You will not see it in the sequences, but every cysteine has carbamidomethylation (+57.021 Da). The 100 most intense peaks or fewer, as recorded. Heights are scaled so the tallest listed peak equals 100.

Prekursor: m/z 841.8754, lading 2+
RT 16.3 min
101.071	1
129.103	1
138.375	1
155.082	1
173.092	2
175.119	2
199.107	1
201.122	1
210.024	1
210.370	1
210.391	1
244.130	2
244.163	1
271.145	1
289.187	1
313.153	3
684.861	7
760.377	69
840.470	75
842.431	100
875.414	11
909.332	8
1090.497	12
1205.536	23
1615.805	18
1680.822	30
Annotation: {"175.12": "y1 +R", "760.38": "y7", "875.41": "y8 +D", "1090.50": "y10 +SQ", "1205.54": "y11 +D", "173.09": "b2 +TA", "244.13": "b3 +A", "155.08": "b2-H2O", "313.15": "b4-H2O", "101.07": "Imm-Q"}
Peptide candidates:
1. TAASFDSQDPASMQAR (very likely, 90%)
Modified residues: none; Calculated monoisotopic mass: 1681.7366 Da; Error: -0.2 ppm; Organism: Chlamydomonas reinhardtii; Neutral mass: 1681.736 Da

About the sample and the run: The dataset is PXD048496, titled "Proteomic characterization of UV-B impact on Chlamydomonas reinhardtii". Sampled organism(s): Chlamydomonas reinhardtii. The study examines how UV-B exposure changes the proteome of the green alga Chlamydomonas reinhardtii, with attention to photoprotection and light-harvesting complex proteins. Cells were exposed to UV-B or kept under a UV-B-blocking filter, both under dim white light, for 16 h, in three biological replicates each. Conditions of this sample: material: cells, membrane-enriched pellet; treatment: UV-B; time: 16 h; medium: High Salt Medium. Digestion protease: trypsin. For these measurements the instrument was Q Exactive HF.